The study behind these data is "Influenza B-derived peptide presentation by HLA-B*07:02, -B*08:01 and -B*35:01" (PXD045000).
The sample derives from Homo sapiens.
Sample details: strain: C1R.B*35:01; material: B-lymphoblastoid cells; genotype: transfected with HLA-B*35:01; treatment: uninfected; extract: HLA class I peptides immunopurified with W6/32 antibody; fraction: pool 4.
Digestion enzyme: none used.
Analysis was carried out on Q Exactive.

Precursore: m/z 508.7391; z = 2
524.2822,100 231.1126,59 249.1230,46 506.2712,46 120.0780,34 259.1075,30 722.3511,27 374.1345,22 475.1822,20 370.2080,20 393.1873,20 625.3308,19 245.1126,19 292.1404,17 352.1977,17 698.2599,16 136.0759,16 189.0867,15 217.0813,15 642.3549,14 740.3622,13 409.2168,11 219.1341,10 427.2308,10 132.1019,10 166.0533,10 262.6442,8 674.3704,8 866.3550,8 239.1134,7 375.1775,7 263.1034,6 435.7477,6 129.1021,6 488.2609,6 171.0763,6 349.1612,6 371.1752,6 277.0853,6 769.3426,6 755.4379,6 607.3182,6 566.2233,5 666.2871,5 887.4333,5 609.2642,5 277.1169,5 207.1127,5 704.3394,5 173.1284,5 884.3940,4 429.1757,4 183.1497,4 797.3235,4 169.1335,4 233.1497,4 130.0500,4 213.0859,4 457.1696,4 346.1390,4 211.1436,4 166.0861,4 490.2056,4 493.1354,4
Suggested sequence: EFDTPGHTL [99%]
Error: +2.5 ppm
Explained intensity: 60%
Backbone bonds with an ion: 8 of 8
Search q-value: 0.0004
Neutral mass: 1015.464 Da
Order taken from the database: none
Explained peaks:
524.2822,100 [y(5)] 231.1126,59 [unknown] 249.1230,46 [a(2)] 506.2712,46 [y(5)-H2O] 120.0780,34 [unknown] 259.1075,30 [b(2)-H2O] 722.3511,27 [y(7)-H2O] 374.1345,22 [b(3)-H2O] 475.1822,20 [b(4)-H2O] 370.2080,20 [y(3)] 393.1873,20 [internal TPGH] 625.3308,19 [y(6)] 245.1126,19 [unknown] 292.1404,17 [internal PGH] 352.1977,17 [y(3)-H2O] 698.2599,16 [unknown] 136.0759,16 [unknown] 189.0867,15 [internal DT-CO] 217.0813,15 [internal DT] 642.3549,14 [unknown] 740.3622,13 [y(7)] 409.2168,11 [y(4)-H2O] 219.1341,10 [unknown] 427.2308,10 [y(4)] 132.1019,10 [y(1)] 166.0533,10 [unknown] 262.6442,8 [y(5) 2+] 674.3704,8 [unknown] 866.3550,8 [unknown] 239.1134,7 [internal HT] 375.1775,7 [unknown] 263.1034,6 [internal FD] 435.7477,6 [unknown] 129.1021,6 [unknown] 488.2609,6 [unknown] 171.0763,6 [unknown] 349.1612,6 [unknown] 371.1752,6 [unknown] 277.0853,6 [unknown] 769.3426,6 [unknown] 755.4379,6 [unknown] 607.3182,6 [y(6)-H2O] 566.2233,5 [unknown] 666.2871,5 [unknown] 887.4333,5 [y(8)] 609.2642,5 [unknown] 277.1169,5 [b(2)] 207.1127,5 [unknown] 704.3394,5 [unknown] 173.1284,5 [unknown] 884.3940,4 [unknown] 429.1757,4 [unknown] 183.1497,4 [unknown] 797.3235,4 [unknown] 169.1335,4 [unknown] 233.1497,4 [y(2)] 130.0500,4 [unknown] 213.0859,4 [unknown] 457.1696,4 [unknown] 346.1390,4 [unknown] 211.1436,4 [unknown] 166.0861,4 [unknown] 490.2056,4 [unknown] 493.1354,4 [unknown]